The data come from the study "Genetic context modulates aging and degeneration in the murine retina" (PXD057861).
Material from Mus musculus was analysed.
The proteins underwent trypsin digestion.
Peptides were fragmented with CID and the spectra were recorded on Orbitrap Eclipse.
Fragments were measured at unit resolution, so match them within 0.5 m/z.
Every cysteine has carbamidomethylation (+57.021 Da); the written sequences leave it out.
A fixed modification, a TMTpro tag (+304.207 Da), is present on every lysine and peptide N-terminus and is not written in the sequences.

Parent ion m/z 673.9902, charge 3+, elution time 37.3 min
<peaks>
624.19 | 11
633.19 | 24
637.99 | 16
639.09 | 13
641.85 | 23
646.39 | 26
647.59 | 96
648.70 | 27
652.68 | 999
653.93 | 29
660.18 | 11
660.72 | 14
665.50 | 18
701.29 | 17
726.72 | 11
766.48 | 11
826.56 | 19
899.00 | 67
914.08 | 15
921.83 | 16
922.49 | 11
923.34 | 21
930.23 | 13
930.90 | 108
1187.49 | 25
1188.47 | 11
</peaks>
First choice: RM[Oxidation]EFTSSCPNVSER
Reliability: about even
Peak annotations:
923.34  b13++
633.19  y11-H2O++